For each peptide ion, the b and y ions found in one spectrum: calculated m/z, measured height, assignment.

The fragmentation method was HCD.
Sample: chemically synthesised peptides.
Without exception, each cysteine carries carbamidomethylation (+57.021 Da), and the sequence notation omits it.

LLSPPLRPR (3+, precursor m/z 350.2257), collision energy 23
227.175	5	b2
319.708	1	y5^2
368.235	12	y6^2
411.751	100	y7^2
468.293	32	y8^2
638.410	2	y5

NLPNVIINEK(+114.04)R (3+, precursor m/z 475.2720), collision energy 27
175.119	4	y1
228.134	21	b2
325.187	2	b3
330.675	2	y4^2
387.217	3	y5^2
417.257	11	y2
439.230	2	b4
443.759	2	y6^2
493.293	3	y7^2
538.298	12	b5
546.299	11	y3
550.315	3	y8^2
598.841	100	y9^2
651.382	6	b6
655.383	2	y10^2
660.342	51	y4
773.426	59	y5
886.510	35	y6
985.579	16	y7
1099.622	6	y8

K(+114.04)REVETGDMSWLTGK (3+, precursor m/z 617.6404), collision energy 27
147.113	20	y1
204.134	26	y2
305.182	48	y3
314.182	11	b4^2
378.704	38	b5^2
411.713	8	y7^2
418.266	29	y4
429.227	24	b6^2
457.738	11	b7^2
515.252	32	b8^2
528.289	8	b3
580.772	10	b9^2
604.345	40	y5
624.288	11	b10^2
627.357	29	b4
691.377	100	y6
756.400	75	b5
773.870	6	b12^2
822.418	48	y7
857.448	15	b6
914.469	8	b7
937.445	34	y8
994.466	56	y9
1029.496	35	b8
1095.514	26	y10

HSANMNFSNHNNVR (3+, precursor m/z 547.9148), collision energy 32
175.119	41	y1
225.098	90	b2
271.113	2	b5^2
274.187	12	y2
296.135	7	b3
320.170	60	y5^2
377.191	19	y6^2
388.230	26	y3
401.669	8	b7^2
410.178	47	b4
420.707	25	y7^2
445.185	3	b8^2
494.241	28	y8^2
502.273	99	y4
541.219	48	b5
551.263	20	y9^2
570.736	6	b10^2
616.783	24	y10^2
627.757	8	b11^2
639.332	73	y5
655.262	75	b6
673.805	22	y11^2
684.779	11	b12^2
709.323	45	y12^2
734.313	3	b13^2
752.839	78	y13^2
753.375	100	y6
802.330	14	b7
840.407	88	y7
889.362	8	b8
987.476	31	y8
1003.405	12	b9
1101.518	24	y9
1232.559	6	y10
1346.602	2	y11

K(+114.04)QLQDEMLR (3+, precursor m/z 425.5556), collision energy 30
175.119	41	y1
288.203	44	y2
371.204	44	b2
419.243	64	y3
484.288	32	b3
548.286	45	y4
663.313	100	y5
727.373	7	b5
791.372	19	y6
904.456	6	y7

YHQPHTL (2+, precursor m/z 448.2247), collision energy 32
132.102	7	y1
233.150	37	y2
301.130	100	b2
332.154	23	b5^2
366.693	35	y6^2
370.208	30	y3
382.677	15	b6^2
429.188	36	b3
467.261	21	y4
595.320	8	y5
663.300	8	b5

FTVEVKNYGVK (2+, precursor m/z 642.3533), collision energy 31
147.113	60	y1
246.181	10	y2
249.123	50	b2
303.203	15	y3
404.240	15	y7^2
466.266	10	y4
468.761	15	y8^2
477.234	25	b4
518.295	100	y9^2
568.819	70	y10^2
580.309	30	y5
708.404	60	y6
807.472	60	y7
936.515	95	y8
1035.583	55	y9
1038.526	10	b9
1136.631	10	y10
1137.594	15	b10